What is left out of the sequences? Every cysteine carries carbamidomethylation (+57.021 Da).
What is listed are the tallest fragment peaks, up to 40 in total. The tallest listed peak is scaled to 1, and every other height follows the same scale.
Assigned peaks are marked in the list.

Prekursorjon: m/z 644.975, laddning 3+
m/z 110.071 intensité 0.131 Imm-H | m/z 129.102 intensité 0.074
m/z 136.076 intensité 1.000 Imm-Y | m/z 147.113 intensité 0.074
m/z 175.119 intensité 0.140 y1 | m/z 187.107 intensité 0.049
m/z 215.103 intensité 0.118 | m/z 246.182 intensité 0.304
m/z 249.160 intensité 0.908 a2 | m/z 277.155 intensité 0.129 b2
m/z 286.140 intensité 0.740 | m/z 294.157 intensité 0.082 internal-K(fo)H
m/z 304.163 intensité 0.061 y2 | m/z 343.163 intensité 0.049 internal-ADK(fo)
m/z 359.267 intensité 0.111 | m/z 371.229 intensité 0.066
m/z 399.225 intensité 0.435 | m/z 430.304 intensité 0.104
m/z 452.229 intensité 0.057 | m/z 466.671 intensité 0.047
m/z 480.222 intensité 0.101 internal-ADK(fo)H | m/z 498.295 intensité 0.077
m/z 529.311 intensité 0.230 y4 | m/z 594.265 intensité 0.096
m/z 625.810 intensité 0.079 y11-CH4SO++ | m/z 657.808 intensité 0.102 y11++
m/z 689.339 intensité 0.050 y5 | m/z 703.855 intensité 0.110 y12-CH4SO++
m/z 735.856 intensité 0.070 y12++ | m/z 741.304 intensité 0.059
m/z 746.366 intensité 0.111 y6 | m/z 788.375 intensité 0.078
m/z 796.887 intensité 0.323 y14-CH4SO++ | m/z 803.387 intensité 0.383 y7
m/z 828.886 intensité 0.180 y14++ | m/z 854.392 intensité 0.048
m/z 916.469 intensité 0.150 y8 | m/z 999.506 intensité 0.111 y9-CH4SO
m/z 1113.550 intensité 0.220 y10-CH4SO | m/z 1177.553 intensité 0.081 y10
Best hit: YIADK(fo)HNM(ox)LGGCPKER
Conf.: highly likely
Mods: formylation on K5 and oxidation on M8
Calculated mass: 1931.8982 Da
Backbone bonds with an ion: 11 of 15
Organism: Schistosoma japonicum
Observed mass: 1931.903 Da

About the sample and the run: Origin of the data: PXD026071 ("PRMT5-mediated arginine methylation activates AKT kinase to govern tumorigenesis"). organism=Homo sapiens. Sample details: strain: HEK293T; material: cells; genotype: HA-AKT1 overexpression; time: 48 h post transfection; extract: HA immunoprecipitation, AKT1 gel band. Digestion of the proteins employed trypsin. MS instrument: Orbitrap Fusion Lumos | fragmentation: HCD.